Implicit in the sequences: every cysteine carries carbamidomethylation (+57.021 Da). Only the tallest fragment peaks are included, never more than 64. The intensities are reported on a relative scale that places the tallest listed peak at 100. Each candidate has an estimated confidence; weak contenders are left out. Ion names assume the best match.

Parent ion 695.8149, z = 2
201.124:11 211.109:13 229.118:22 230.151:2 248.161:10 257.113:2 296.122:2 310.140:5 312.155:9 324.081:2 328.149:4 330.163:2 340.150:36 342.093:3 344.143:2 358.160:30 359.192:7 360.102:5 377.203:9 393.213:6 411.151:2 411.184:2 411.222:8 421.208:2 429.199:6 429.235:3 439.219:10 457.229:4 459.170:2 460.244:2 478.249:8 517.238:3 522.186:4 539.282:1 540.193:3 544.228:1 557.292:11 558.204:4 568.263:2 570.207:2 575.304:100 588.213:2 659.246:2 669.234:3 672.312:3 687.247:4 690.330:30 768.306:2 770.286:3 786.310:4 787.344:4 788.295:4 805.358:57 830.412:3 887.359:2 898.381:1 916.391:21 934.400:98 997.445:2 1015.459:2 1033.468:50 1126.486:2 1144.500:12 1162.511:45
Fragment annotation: 248.16 [y2+ +TK], 377.20 [y3+ +E], 478.25 [y4+ +T], 575.30 [y5+ +P], 690.33 [y6+ +D], 805.36 [y7+ +D], 934.40 [y8+ +E], 1033.47 [y9+ +V], 517.24 [y9++], 1162.51 [y10+ +E], 229.12 [b2+ +EV], 358.16 [b3+ +E], 457.23 [b4+ +V], 230.15 [y2-H2O+], 359.19 [y3-H2O+], 460.24 [y4-H2O+], 557.29 [y5-H2O+], 787.34 [y7-H2O+], 916.39 [y8-H2O+], 1015.46 [y9-H2O+], 1144.50 [y10-H2O+], 211.11 [b2-H2O+], 340.15 [b3-H2O+], 439.22 [b4-H2O+], 568.26 [b5-H2O+], 201.12 [a2+], 330.16 [a3+], 429.24 [a4+], 310.14 [internal PTE-H2O], 328.15 [internal PTE], 342.09 [internal EDD-H2O], 344.14 [internal VED], 360.10 [internal EDD], 429.20 [internal PTET], 459.17 [internal VEDD]
Candidate: EVEVEDDPTETK
Reliability: 99%
Close rivals: none in contention
Modified residues: none
Formula: C57H91N13O27
Calculated monoisotopic mass: 1389.6147 Da
Precursor mass error: +0.4 ppm
Explained intensity: 88%
Bond coverage: 9 of 11
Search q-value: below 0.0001
Order taken from the database: E1-V2, T11-K12

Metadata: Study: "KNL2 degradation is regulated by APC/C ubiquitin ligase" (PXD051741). Sample: Arabidopsis thaliana. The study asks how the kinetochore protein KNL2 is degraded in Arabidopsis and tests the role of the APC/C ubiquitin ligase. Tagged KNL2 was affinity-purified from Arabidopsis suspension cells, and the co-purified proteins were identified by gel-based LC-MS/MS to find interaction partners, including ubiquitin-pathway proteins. Sample conditions: extract: IgG bead affinity purification, in-gel tryptic digest. The digesting enzyme was trypsin. The measurements were made on maXis.